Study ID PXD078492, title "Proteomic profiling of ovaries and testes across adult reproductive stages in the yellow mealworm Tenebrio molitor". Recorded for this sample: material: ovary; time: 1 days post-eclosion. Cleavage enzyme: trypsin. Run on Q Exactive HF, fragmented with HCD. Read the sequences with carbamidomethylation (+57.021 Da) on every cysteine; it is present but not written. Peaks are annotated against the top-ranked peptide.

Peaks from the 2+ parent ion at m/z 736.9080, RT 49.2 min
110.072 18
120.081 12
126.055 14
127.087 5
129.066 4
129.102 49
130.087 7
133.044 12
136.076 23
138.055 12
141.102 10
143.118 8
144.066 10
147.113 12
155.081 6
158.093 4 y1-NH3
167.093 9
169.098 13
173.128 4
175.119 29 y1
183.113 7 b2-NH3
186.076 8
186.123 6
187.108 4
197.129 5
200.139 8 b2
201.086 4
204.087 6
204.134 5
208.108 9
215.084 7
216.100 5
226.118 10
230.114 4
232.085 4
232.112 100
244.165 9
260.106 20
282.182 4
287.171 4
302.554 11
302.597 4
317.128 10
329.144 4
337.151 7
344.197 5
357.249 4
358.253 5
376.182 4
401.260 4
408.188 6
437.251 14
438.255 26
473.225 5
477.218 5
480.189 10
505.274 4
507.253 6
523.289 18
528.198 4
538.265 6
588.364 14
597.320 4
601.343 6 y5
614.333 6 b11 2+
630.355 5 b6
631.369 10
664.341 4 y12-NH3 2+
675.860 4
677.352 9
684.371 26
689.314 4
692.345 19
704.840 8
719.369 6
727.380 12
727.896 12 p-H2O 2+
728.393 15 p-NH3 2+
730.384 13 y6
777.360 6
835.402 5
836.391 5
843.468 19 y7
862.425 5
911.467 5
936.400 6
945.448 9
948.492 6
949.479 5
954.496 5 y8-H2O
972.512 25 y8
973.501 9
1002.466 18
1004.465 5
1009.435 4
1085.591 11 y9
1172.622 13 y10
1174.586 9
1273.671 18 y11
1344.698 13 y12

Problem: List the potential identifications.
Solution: KATSIEIEQLNAR (high)

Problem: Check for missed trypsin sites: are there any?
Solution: missed=1; after K1.

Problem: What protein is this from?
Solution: Myosin tail domain-containing protein (GEV33_012127, A0A8J6L999), residues 826 to 838.

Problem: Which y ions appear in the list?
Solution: y1, y5, y6, y7, y8, y9, y10, y11 and y12.